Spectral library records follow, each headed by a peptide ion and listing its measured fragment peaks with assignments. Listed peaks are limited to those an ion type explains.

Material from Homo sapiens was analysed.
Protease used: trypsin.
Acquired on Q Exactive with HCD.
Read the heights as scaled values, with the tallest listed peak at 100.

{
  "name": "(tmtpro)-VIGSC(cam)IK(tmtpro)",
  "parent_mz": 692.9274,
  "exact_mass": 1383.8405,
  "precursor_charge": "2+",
  "peaks": [[287.0813, 3, "internal GSC(cam)-18"], [305.0913, 3, "internal GSC(cam)"], [305.2142, 47, "intact tag"], [376.2880, 48, "a1"], [404.2829, 100, "b1"], [418.1757, 4, "internal IGSC(cam)"], [451.3202, 54, "y1"], [489.3722, 5, "a2"], [517.3672, 32, "b2"], [564.4038, 15, "y2"], [574.3885, 12, "b3"], [633.4253, 4, "a4"], [661.4206, 12, "b4"], [724.4351, 13, "y3"], [793.4561, 9, "y4-18"], [803.4408, 5, "b5-18"], [811.4675, 10, "y4"], [821.4507, 23, "b5"], [868.4885, 32, "y5"], [906.5420, 5, "a6"], [934.5357, 10, "b6"], [981.5727, 30, "y6"]]
}
Est. probability: 0.99

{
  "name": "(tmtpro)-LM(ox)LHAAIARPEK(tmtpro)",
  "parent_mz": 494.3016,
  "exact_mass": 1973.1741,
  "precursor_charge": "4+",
  "peaks": [[110.0716, 100, "immonium H"], [112.0873, 2, "immonium R-17"], [181.1084, 4, "internal HA-28"], [209.1034, 6, "internal HA"], [223.1553, 2, "internal LH-28"], [251.1509, 3, "internal LH"], [256.1662, 3, "internal AAI"], [280.1407, 2, "internal HAA"], [305.2142, 9, "intact tag"], [339.2124, 2, "y3^2"], [390.3034, 6, "a1"], [408.2425, 4, "b4^2"], [412.2656, 4, "internal AIAR"], [418.2986, 34, "b1"], [432.9289, 4, "y9^3"], [443.7603, 3, "b5^2"], [451.3199, 7, "y1"], [479.2800, 3, "b6^2"], [501.3358, 23, "b2-64"], [509.3216, 4, "y6^2"], [544.8411, 13, "y7^2"], [565.3337, 17, "b2"], [580.3600, 25, "y2"], [614.4196, 21, "b3-64"], [648.8885, 6, "y9^2"], [650.4238, 4, "a3"], [677.4150, 10, "y3"], [678.4180, 11, "b3"]]
}
Est. probability: 0.99

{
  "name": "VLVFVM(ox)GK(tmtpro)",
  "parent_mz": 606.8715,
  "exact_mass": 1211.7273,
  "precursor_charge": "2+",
  "peaks": [[120.0810, 33, "immonium F"], [185.1650, 42, "a2"], [213.1598, 80, "b2"], [305.2143, 26, "intact tag"], [312.2280, 21, "b3"], [346.2125, 11, "internal VFV"], [360.2281, 7, "internal LVF"], [451.3201, 100, "y1"], [508.3419, 56, "y2"], [591.3788, 42, "y3-64"], [655.3770, 22, "y3"], [690.4475, 17, "y4-64"], [754.4455, 8, "y4"], [837.5161, 10, "y5-64"]]
}
Est. probability: 0.99